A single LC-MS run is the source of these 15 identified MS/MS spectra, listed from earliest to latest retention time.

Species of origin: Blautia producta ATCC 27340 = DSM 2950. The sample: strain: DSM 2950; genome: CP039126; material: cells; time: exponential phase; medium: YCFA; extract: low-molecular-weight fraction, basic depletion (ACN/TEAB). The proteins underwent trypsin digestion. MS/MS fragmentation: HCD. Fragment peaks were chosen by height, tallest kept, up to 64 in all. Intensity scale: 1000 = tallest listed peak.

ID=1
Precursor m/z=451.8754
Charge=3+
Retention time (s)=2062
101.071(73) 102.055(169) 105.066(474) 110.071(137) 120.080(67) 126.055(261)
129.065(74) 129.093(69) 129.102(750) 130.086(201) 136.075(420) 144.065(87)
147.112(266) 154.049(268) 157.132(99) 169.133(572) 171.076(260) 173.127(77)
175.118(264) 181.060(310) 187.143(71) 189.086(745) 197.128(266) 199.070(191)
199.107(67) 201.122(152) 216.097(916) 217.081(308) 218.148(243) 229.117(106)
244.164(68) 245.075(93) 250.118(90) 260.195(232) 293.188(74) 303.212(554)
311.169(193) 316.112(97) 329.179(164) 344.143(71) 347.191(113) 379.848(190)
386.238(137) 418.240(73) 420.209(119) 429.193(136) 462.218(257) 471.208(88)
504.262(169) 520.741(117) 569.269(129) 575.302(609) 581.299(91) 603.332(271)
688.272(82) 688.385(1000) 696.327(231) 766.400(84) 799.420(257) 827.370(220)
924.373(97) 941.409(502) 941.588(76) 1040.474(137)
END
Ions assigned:
175.118: y1 +R
303.212: y2 +K
418.240: y3 +D
581.299: y4 +Y
696.327: y5 +D
827.370: y6 +M
941.409: y7 +N
471.208: y7 2+
1040.474: y8 +V
520.741: y8 2+
569.269: y9 2+ +P
379.848: y9 3+
217.081: b2 +SE
199.070: b2-H2O
189.086: a2
311.169: PVN internal
102.055: E immonium
136.075: Y immonium
Interpretation: SEPVNMDYDKR, 99%
Species: Blautia producta
Stretches of unproven order: S1-E2

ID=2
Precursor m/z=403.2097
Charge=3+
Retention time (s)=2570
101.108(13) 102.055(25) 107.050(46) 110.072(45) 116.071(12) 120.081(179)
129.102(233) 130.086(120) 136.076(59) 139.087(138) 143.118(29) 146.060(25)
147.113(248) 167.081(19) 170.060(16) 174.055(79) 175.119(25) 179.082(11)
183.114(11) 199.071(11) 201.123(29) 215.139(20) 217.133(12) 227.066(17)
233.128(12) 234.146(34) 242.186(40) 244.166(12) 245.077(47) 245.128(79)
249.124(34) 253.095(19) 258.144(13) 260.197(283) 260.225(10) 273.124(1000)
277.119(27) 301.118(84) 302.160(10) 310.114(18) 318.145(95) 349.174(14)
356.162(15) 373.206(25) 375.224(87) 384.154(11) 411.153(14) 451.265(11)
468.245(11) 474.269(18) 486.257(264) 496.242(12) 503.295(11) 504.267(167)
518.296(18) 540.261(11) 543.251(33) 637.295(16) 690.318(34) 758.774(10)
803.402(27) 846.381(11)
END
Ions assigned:
147.113: y1 +K
234.146: y2 +S
349.174: y3 +D
543.251: y5 +GH
690.318: y6 +F
803.402: y7 +L
540.261: y9 2+ +FE
518.296: b4
129.102: y1-H2O
130.086: y1-NH3
101.108: a1
102.055: E immonium
110.072: H immonium
120.081: F immonium
Interpretation: KFELFGHDSK, 99%
Species: Blautia producta
Stretches of unproven order: F2-E3, G6-H7

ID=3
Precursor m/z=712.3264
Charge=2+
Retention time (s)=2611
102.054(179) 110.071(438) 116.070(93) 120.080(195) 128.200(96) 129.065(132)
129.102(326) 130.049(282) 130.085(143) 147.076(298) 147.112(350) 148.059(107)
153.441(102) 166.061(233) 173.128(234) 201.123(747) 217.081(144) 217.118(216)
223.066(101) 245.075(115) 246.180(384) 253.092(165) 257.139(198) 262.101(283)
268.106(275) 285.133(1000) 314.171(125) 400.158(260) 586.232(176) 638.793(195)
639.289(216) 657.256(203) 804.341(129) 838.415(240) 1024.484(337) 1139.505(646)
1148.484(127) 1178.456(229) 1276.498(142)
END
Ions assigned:
147.112: y1 +K
246.180: y2 +V
838.415: y8
1024.484: y10 +GE
1139.505: y11 +D
638.793: y12 2+ +H
285.133: b2 +FH
400.158: b3 +D
586.232: b5 +GE
657.256: b6 +A
804.341: b7 +F
1178.456: b11
129.102: y1-H2O
130.085: y1-NH3
257.139: a2
253.092: HD internal
102.054: E immonium
110.071: H immonium
120.080: F immonium
639.289: y12 2+ isotope
Interpretation: FHDGEAFTSADVK, 99%
Species: Blautia producta
Stretches of unproven order: G4-E5, T8-D11

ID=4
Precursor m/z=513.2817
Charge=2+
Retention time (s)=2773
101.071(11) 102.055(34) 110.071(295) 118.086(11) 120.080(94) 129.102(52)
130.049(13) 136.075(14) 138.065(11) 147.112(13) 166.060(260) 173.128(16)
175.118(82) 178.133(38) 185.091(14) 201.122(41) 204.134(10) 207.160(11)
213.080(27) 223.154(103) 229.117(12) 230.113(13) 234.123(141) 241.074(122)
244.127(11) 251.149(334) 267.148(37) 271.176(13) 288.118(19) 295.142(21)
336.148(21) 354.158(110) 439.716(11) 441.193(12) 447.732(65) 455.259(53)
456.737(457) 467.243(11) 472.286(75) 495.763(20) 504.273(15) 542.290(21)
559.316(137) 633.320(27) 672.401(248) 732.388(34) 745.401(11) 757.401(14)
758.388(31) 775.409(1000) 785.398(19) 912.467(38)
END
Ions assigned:
175.118: y1 +R
472.286: y4 +PSI
559.316: y5 +S
672.401: y6 +I
775.409: y7 +C
912.467: y8 +H
456.737: y8 2+
251.149: b2 +IH
354.158: b3 +C
467.243: b4 +I
234.123: b4 2+
271.176: y2-NH3
455.259: y4-NH3
542.290: y5-NH3
757.401: y7-H2O
758.388: y7-NH3
447.732: y8-H2O 2+
336.148: b3-H2O
633.320: b6-H2O
223.154: a2
504.273: prec-H2O 2+
173.128: IS-CO internal
185.091: SP internal
201.122: IS internal
213.080: HC-CO internal
241.074: HC internal
110.071: H immonium
Interpretation: IHCISPSIR, 90%
Species: Blautia producta

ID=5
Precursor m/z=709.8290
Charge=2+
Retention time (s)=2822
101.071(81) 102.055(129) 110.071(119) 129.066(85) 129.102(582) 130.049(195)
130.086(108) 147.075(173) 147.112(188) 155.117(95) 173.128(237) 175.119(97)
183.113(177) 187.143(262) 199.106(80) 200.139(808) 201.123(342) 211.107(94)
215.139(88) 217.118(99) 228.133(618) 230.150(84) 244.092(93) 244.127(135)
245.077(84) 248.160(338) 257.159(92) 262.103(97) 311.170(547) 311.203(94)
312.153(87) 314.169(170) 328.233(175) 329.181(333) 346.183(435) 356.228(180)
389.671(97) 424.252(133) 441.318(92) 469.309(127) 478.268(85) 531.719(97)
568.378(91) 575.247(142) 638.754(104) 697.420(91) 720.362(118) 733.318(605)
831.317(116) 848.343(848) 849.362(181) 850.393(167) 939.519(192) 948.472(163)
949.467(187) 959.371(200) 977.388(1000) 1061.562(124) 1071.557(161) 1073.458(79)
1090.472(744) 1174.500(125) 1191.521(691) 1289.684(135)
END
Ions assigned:
175.119: y1 +R
346.183: y3 +GN
575.247: y5 +ND
733.318: y7 +GT
848.343: y8 +D
977.388: y9 +E
1090.472: y10 +L
1191.521: y11 +T
228.133: b2 +NL
329.181: b3 +T
1073.458: b10
831.317: y8-NH3
959.371: y9-H2O
1174.500: y11-NH3
211.107: b2-NH3
311.170: b3-H2O
312.153: b3-NH3
424.252: b4-H2O
200.139: a2
187.143: LT-CO internal
215.139: LT internal
245.077: ED internal
102.055: E immonium
Interpretation: NLTLEDGTNDGNR, 99%
Species: Blautia producta
Stretches of unproven order: N1-L2, G7-T8, N9-D10, G11-N12

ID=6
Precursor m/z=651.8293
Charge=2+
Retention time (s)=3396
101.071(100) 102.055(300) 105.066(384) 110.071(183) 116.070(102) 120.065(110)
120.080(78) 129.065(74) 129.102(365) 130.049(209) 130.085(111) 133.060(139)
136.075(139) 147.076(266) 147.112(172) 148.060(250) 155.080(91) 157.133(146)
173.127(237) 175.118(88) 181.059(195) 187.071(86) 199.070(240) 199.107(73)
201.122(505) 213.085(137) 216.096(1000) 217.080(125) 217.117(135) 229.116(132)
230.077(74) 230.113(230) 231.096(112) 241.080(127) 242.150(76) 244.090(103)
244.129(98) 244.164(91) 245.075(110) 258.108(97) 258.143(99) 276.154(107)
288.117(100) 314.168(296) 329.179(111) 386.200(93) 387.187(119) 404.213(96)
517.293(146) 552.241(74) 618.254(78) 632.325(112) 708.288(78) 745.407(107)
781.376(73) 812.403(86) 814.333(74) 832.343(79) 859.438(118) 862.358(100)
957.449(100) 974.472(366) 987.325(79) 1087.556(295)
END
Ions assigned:
147.112: y1 +K
276.154: y2 +E
404.213: y3 +Q
517.293: y4 +I
632.325: y5 +D
745.407: y6 +I
859.438: y7 +N
974.472: y8 +D
1087.556: y9 +L
216.096: b2 +SQ
329.179: b3 +L
129.102: y1-H2O
130.085: y1-NH3
258.143: y2-H2O
386.200: y3-H2O
387.187: y3-NH3
957.449: y8-NH3
199.070: b2-NH3
101.071: Q immonium
102.055: E immonium
Interpretation: SQLDNIDIQEK, 99%
Species: Blautia producta
Stretches of unproven order: S1-Q2

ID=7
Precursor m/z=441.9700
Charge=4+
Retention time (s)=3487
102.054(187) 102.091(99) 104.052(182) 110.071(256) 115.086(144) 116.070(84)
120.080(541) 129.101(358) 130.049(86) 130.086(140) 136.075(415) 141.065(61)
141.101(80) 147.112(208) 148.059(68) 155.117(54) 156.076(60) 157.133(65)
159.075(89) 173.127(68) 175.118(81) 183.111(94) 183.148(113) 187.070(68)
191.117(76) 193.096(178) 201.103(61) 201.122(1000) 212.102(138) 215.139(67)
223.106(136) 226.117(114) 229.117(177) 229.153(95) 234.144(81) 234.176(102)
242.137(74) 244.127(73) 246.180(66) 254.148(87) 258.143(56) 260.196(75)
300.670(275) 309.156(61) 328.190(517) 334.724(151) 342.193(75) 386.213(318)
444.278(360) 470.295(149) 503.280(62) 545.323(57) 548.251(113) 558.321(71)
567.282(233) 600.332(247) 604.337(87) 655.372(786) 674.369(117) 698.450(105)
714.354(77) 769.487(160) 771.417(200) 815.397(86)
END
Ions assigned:
147.112: y1 +K
567.282: y5
714.354: y6 +F
815.397: y7 +T
470.295: b4
129.101: y1-H2O
130.086: y1-NH3
102.054: E immonium
104.052: M immonium
110.071: H immonium
120.080: F immonium
136.075: Y immonium
Interpretation: KLEVMGEYTFPEGHK, 90%
Species: Blautia producta
Stretches of unproven order: K1-V4, M5-Y8, P11-H14

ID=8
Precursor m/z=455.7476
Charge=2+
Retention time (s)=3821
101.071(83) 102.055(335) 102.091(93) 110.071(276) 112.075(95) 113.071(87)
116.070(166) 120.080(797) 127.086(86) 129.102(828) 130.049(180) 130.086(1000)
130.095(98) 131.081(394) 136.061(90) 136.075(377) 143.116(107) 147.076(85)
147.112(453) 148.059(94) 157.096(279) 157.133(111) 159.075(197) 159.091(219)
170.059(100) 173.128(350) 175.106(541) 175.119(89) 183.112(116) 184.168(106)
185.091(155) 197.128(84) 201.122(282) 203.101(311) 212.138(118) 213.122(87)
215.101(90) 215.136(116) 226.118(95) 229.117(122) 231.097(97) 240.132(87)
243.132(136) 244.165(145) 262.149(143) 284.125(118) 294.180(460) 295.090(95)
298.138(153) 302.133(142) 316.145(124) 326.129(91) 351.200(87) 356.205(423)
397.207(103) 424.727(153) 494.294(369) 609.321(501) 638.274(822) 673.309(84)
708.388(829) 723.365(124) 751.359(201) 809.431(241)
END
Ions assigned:
147.112: y1 +K
294.180: y2 +F
494.294: y4 +SL
609.321: y5 +D
708.388: y6 +V
809.431: y7 +T
203.101: b2 +TT
129.102: y1-H2O
130.086: y1-NH3
185.091: b2-H2O
175.106: a2
302.133: VDS internal
120.080: F immonium
Interpretation: TTVDSLFK, 99%
Species: Blautia producta
Stretches of unproven order: S5-L6

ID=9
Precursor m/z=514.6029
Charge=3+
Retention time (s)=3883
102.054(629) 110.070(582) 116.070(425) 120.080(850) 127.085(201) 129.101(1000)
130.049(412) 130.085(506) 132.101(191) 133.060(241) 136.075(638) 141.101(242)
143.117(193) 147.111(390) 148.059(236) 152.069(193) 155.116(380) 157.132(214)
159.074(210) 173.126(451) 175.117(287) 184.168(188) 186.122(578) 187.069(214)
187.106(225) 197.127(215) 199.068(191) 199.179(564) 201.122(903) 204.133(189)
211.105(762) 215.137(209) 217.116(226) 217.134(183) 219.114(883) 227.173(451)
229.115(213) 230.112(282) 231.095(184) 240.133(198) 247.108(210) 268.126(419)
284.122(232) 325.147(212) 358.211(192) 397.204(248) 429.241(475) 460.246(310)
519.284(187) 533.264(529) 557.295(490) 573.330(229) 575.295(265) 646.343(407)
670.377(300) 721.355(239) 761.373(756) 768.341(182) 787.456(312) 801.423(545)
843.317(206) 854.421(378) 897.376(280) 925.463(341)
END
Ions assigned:
147.111: y1 +K
204.133: y2 +G
854.421: y8
925.463: y9 +A
247.108: b2 +M(ox)V
129.101: y1-H2O
130.085: y1-NH3
186.122: y2-H2O
187.106: y2-NH3
219.114: a2
110.070: H immonium
Interpretation: M(ox)VIGTVAGDLHDIGK, 90%
Species: Blautia producta
Stretches of unproven order: M1-V2, I3-V6, G8-I13

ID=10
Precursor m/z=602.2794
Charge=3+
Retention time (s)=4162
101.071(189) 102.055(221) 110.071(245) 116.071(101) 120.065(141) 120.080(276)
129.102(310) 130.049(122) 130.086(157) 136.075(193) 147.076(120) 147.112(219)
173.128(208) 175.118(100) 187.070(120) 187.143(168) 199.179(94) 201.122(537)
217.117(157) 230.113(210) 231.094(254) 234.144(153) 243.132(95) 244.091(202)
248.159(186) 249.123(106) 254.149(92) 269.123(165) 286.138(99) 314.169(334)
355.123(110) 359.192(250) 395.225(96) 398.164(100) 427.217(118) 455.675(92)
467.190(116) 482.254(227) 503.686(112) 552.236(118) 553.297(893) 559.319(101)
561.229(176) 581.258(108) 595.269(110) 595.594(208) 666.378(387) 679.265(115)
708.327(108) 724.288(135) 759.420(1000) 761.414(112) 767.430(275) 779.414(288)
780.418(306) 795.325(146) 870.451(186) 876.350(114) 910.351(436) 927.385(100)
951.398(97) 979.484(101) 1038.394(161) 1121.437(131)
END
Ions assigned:
147.112: y1 +K
248.159: y2 +T
395.225: y3 +F
482.254: y4 +S
553.297: y5 +A
666.378: y6 +I
767.430: y7 +T
286.138: b3 +DGI
552.236: b5 +EH
724.288: b7 +GD
795.325: b8 +A
398.164: b8 2+
910.351: b9 +D
455.675: b9 2+
1038.394: b10 +Q
129.102: y1-H2O
130.086: y1-NH3
116.071: y2-NH3 2+
1121.437: b11-H2O
561.229: b11-H2O 2+
244.091: GDA internal
101.071: Q immonium
102.055: E immonium
110.071: H immonium
120.080: F immonium
Interpretation: DGIEHGDADQTIASFTK, 90%
Species: Blautia producta
Stretches of unproven order: D1-I3, E4-H5, G6-D7

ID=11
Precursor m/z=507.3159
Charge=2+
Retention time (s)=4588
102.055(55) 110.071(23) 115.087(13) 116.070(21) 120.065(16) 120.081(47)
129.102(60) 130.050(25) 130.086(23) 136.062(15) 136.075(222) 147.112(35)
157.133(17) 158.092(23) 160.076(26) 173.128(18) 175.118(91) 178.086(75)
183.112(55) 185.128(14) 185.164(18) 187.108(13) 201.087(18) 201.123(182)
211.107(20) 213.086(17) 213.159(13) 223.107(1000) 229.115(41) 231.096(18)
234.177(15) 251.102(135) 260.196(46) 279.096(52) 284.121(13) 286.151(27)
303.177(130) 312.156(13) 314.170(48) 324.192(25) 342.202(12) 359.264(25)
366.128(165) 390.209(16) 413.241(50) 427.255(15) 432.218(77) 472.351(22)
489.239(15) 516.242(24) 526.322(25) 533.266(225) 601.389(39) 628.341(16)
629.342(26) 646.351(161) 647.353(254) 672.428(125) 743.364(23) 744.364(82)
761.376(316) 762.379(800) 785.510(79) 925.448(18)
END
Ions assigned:
147.112: y1 +K
260.196: y2 +I
359.264: y3 +V
472.351: y4 +I
601.389: y5 +E
672.428: y6 +A
785.510: y7 +I
229.115: b2 +EV
342.202: b3 +I
413.241: b4 +A
129.102: y1-H2O
130.086: y1-NH3
211.107: b2-H2O
324.192: b3-H2O
102.055: a1
201.123: a2
Interpretation: EVIAEIVIK, 90%
Species: Blautia producta
Stretches of unproven order: E1-V2

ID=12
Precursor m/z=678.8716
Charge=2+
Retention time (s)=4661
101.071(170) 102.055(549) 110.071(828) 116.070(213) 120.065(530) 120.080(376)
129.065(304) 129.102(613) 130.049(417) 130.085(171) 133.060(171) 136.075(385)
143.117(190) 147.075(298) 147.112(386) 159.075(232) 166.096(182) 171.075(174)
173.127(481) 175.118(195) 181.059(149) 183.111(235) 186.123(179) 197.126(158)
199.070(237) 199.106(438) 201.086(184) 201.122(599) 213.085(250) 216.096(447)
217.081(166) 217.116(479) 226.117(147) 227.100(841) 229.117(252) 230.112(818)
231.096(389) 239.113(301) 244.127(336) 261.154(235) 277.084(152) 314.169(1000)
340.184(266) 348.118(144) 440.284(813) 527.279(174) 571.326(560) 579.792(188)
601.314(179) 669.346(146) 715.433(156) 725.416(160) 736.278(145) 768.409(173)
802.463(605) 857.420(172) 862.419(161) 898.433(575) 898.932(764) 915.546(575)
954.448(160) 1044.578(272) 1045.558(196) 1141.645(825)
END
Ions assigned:
147.112: y1 +K
261.154: y2 +N
715.433: y6
802.463: y7 +S
915.546: y8 +I
1044.578: y9 +E
1141.645: y10 +P
571.326: y10 2+
216.096: b2 +TN
129.102: y1-H2O
130.085: y1-NH3
244.127: y2-NH3
199.070: b2-NH3
340.184: PEI internal
669.346: PEISLE internal
102.055: E immonium
Interpretation: TNPEISLEVLNK, 99%
Species: Blautia producta
Stretches of unproven order: T1-N2, L7-L10

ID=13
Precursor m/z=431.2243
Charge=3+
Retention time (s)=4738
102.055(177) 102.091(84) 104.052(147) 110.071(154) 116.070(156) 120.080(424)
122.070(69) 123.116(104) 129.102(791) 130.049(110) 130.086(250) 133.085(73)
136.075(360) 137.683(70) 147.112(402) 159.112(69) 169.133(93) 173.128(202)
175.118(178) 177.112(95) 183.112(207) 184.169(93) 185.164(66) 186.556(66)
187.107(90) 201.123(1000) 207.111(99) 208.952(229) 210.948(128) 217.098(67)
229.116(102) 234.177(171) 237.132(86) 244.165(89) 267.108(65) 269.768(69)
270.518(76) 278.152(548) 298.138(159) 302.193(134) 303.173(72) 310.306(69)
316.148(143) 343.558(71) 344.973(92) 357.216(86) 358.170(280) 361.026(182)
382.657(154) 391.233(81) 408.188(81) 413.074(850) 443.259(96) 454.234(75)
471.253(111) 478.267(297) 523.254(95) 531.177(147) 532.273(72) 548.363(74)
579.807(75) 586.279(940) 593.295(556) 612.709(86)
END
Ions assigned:
147.112: y1 +K
278.152: y2 +M
391.233: y3 +I
478.267: y4 +S
593.295: y5 +D
532.273: y9 2+
229.116: b2 +DI
471.253: b4 +KN
586.279: b5 +D
129.102: y1-H2O
130.086: y1-NH3
579.807: y10-H2O 2+
201.123: a2
443.259: a4
298.138: LDS-H2O internal
316.148: LDS internal
358.170: KND internal
104.052: M immonium
Interpretation: DIKNDLDSIMK, 99%
Species: Blautia producta
Stretches of unproven order: D1-I2, K3-N4

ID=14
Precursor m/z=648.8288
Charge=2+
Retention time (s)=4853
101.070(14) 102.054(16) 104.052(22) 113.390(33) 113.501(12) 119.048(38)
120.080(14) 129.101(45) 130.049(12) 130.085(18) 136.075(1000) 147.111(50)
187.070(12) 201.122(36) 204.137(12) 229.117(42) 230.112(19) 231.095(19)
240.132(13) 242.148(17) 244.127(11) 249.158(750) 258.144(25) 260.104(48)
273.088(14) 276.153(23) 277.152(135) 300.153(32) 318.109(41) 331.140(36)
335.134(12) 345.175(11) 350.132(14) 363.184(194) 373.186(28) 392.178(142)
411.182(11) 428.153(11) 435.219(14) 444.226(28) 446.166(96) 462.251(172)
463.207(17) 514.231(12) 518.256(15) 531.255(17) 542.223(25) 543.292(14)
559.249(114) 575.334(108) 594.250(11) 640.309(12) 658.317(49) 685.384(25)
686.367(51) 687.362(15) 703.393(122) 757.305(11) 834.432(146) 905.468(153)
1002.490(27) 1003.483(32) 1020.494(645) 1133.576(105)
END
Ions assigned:
147.111: y1 +K
276.153: y2 +E
363.184: y3 +S
462.251: y4 +V
575.334: y5 +I
703.393: y6 +Q
834.432: y7 +M
905.468: y8 +A
1020.494: y9 +D
1133.576: y10 +L
277.152: b2 +YL
392.178: b3 +D
594.250: b5 +AM
129.101: y1-H2O
130.085: y1-NH3
258.144: y2-H2O
345.175: y3-H2O
685.384: y6-H2O
686.367: y6-NH3
1002.490: y9-H2O
1003.483: b9-H2O
249.158: a2
640.309: prec-NH3 2+
187.070: DA internal
201.122: LD-CO internal
229.117: LD internal
242.148: QI internal
260.104: MQ internal
300.153: LDA internal
318.109: DAM internal
331.140: AMQ internal
373.186: MQI internal
444.226: AMQI internal
446.166: DAMQ internal
101.070: Q immonium
102.054: E immonium
104.052: M immonium
136.075: Y immonium
Interpretation: YLDAMQIVSEK, 99%
Species: Blautia producta
Stretches of unproven order: none

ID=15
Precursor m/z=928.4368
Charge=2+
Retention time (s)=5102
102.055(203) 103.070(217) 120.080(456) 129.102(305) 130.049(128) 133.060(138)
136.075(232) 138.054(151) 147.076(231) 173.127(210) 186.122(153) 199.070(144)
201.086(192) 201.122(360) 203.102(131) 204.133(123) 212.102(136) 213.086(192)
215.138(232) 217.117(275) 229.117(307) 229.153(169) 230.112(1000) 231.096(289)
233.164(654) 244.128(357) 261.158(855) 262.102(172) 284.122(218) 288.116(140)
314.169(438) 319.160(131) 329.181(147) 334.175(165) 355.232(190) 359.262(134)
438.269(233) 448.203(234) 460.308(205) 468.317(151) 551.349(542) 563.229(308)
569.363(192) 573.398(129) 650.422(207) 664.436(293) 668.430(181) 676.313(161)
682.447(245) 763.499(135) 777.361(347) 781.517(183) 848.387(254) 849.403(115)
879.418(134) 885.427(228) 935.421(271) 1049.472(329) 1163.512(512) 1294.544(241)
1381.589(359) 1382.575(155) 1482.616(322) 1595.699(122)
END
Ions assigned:
204.133: y2 +GK
319.160: y3 +D
448.203: y4 +E
563.229: y5 +D
676.313: y6 +L
777.361: y7 +T
848.387: y8 +A
935.421: y9 +S
1049.472: y10 +N
1163.512: y11 +N
1294.544: y12 +M
1381.589: y13 +S
1482.616: y14 +T
1595.699: y15 +L
261.158: b2 +FL
129.102: y1-H2O
186.122: y2-H2O
233.164: a2
102.055: E immonium
120.080: F immonium
Interpretation: FLLTSMNNSATLDEDGK, 99%
Species: Blautia producta
Stretches of unproven order: F1-L2, G16-K17